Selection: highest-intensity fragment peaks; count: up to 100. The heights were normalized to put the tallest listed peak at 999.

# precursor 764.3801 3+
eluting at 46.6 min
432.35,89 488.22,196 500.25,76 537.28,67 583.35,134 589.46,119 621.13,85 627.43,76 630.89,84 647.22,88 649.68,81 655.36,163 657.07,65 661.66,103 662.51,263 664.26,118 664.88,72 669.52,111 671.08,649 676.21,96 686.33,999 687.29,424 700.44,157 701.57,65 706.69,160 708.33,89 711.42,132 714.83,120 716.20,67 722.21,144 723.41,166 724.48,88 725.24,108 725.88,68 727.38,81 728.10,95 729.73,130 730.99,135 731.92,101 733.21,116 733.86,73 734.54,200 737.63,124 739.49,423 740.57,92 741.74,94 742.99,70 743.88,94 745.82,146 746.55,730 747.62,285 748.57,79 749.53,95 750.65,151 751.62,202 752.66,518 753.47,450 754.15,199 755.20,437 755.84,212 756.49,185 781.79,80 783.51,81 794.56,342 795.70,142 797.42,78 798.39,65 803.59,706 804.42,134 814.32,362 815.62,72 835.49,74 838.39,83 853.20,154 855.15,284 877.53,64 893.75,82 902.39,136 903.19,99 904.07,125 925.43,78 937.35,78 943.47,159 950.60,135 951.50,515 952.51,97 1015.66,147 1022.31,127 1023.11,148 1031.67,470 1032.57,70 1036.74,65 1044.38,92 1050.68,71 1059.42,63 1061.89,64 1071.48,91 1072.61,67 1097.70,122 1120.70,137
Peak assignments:
488.22 → y(4)
686.33 → y(6)
814.32 → y(7)
943.47 → y(8)
1071.48 → y(9)
671.08 → y(12)++
855.15 → y(16)++
1031.67 → y(19)++
583.35 → b(5)
951.50 → b(9)
739.49 → b(14)++
803.59 → b(15)++
902.39 → b(17)++
1015.66 → b(19)++
925.43 → y(8)-H2O
794.56 → b(15)-H2O++
723.41 → a(7)
687.29 → y(6) isotope
952.51 → b(9) isotope
1072.61 → y(9) isotope
Match: TKPQQPAGE(+14.02)PATQEQPTPESR (80%)
Measured neutral mass: 2290.118 Da

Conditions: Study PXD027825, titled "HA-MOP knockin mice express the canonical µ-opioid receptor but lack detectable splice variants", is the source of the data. Material from Mus musculus was analysed. Experimental condition: material: brain HA immunoprecipitate, HA-MOP gel band; genotype: HA-MOP knock-in (HA-tagged Oprm1); treatment: morphine; dose: 30 mg/kg i.p; time: 30 min; extract: anti-HA immunoprecipitation, in-gel tryptic digest. Protease: trypsin. Acquisition details: instrument LTQ Orbitrap Velos, fragmentation CID. MS2 resolution: low (0.5 m/z tolerance).